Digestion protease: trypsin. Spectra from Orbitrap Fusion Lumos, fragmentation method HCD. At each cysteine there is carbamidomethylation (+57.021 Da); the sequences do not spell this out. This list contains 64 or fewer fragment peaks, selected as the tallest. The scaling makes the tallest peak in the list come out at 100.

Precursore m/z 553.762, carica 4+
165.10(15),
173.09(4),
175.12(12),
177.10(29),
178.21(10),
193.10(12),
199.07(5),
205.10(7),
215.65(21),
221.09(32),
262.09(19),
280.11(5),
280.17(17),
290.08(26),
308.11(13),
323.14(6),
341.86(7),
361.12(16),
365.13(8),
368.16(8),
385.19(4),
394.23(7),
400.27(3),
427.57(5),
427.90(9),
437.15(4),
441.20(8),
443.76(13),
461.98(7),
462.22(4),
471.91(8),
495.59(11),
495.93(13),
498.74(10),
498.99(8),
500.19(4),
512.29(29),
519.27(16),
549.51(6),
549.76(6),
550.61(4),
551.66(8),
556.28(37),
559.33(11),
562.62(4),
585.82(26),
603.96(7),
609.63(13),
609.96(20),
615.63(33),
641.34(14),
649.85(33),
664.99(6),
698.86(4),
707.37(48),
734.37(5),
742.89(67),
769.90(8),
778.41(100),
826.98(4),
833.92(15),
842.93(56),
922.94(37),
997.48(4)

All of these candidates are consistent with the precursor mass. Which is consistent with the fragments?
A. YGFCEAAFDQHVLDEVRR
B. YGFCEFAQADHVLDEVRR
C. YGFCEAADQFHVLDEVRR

Choose C, YGFCEAADQFHVLDEVRR. Matching the b and y ions to the spectrum gives 19 for A, 15 for B and 21 for C.

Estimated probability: 99%
Fragment annotation: 175.12 is y1+; 177.10 is int GF-CO; 193.10 is a2+; 205.10 is int GF; 215.65 is y3++; 221.09 is b2+; 262.09 is int CE-CO; 280.11 is int FC-CO; 280.17 is y4++; 290.08 is int CE; 308.11 is int FC; 341.86 is y8+++; 361.12 is int CEA; 365.13 is int GFC; 368.16 is b3+; 394.23 is y6++; 437.15 is int FCE; 443.76 is y7++; 461.98 is y15++++; 462.22 is y15++++ isotope; 471.91 is y11+++; 495.59 is y12+++; 495.93 is y12+++ isotope; 498.74 is y16++++; 498.99 is y16++++ isotope; 512.29 is y8++; 519.27 is y13+++; 549.51 is prec-NH3++++; 549.76 is prec-NH3++++ isotope; 559.33 is y4+; 585.82 is y9++; 615.63 is y15+++; 641.34 is y10-NH3++; 649.85 is y10++; 698.86 is y11-NH3++; 707.37 is y11++; 734.37 is y12-NH3++; 742.89 is y12++; 769.90 is y13-NH3++; 778.41 is y13++; 833.92 is y14-H2O++; 842.93 is y14++; 922.94 is y15++